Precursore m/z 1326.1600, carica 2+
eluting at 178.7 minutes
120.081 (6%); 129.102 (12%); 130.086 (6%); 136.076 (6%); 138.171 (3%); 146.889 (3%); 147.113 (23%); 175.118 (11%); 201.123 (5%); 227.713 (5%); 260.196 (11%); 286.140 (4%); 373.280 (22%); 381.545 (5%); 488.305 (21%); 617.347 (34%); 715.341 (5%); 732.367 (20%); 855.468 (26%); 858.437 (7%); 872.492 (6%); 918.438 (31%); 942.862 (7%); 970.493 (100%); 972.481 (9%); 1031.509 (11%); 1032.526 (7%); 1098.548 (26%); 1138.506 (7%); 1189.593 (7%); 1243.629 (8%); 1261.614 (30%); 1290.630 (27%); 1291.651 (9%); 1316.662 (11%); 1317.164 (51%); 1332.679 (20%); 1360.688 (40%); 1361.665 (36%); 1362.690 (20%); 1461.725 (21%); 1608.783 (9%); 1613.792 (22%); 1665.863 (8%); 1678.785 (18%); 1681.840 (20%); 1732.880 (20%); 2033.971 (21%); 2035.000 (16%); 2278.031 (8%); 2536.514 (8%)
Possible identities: {"RAEISNAIDQYVTGTIGEDEDLIK picked at isotope +1": "fairly high"}
Modifications: none
Molecular formula: C113H184N30O43
Bonds covered: 14 of 23
Protein: Bifunctional purine biosynthesis protein ATIC (ATIC, P31939)
Residues: 484-507
Species: Homo sapiens
Labelled peaks: y1 = 147.113, y2 = 260.196, y3 = 373.280, y4 = 488.305, y5 = 617.347, y6 = 732.367, y8 = 918.438, y9 = 1031.509, y11 = 1189.593, y12 = 1290.630, b8 = 855.468, b9 = 970.493, b10 = 1098.548, b11 = 1261.614, b12 = 1360.688, b13 = 1461.725, b16 = 1732.880, b19 = 2033.971, b21 = 2278.031, y1-H2O = 129.102, y1-NH3 = 130.086, y6-NH3 = 715.341, b16-NH3^2+ = 858.437, a12 = 1332.679, precursor-H2O^2+ = 1316.662, precursor-NH3^2+ = 1317.164, internal-IS = 201.123, imm. Y = 136.076

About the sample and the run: The sample was sourced from Homo sapiens. Experimental condition: run type: fraction series; strain: HEK293; material: cells; dose: 250 µg peptide; fraction: 01. The proteins underwent trypsin digestion. The technique used to fragment the peptides was HCD.